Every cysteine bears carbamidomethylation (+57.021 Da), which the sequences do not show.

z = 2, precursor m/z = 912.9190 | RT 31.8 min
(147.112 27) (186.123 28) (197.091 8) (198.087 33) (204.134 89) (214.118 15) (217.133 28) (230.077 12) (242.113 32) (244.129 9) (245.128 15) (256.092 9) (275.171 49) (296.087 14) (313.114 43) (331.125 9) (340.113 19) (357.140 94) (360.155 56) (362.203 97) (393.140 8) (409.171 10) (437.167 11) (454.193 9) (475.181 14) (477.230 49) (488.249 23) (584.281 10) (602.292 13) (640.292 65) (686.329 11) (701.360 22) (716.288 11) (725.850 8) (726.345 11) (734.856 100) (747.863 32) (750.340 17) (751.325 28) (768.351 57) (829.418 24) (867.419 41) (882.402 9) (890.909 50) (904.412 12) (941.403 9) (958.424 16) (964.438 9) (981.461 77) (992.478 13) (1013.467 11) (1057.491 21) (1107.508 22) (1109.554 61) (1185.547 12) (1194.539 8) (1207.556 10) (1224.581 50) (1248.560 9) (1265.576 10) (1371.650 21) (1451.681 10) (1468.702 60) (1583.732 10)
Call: [+26.0157]-TNDPFDKNVQYDSAGK
Confidence: good
PTMs: an acetaldehyde adduct on the N-terminus | Theoretical neutral mass: 1823.8326 Da | Error: -5.0 ppm | Explained intensity: 82% | Backbone bonds with an ion: 14 of 15 | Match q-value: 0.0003 | Protein match: TonB-dependent receptor, plug (Fjoh_0928, A5FLE9) | Residues: 699-714 | Organism: Flavobacterium johnsoniae | Observed mass: 1823.823 Da | Residues whose order the peaks leave open: T1-N2
Fragment matches: 734.856 y13++, 362.203 y4, 357.140 b3, 204.134 y2, 981.461 y9, 640.292 y6, 1109.554 y10, 1468.702 y13, 768.351 y7, 360.155 internal DPF, 1224.581 y11, 477.230 y5, 275.171 y3, 867.419 y8, 242.113 b2, 217.133 internal PF-CO, 186.123 y2-H2O, 751.325 y7-NH3, 147.112 y1, 488.249 internal PFDK, 701.360 internal PFDKNV, 1371.650 y12, 1057.491 b9, 340.113 b3-NH3, 750.340 y7-H2O, 958.424 b8, 245.128 internal PF, 214.118 a2, 475.181 internal DPFD, 602.292 internal PFDKN, 904.412 precursor-NH3++, 1185.547 b10, 230.077 internal ND, 726.345 y13-NH3++, 437.167 b4-NH3, 716.288 b6, 686.329 y12++, 1451.681 y13-NH3, 1583.732 y14, 1207.556 y11-NH3, 454.193 b4, 941.403 b8-NH3, 244.129 internal DK, 331.125 internal DSAG, 964.438 y9-NH3, 725.850 y13-H2O++

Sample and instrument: Source organism: Flavobacterium johnsoniae UW101. Experimental condition: strain: UW101; extract: SDS-PAGE gel bands, trypsin digest. For digestion, trypsin was used. Data acquired on Orbitrap Fusion Lumos.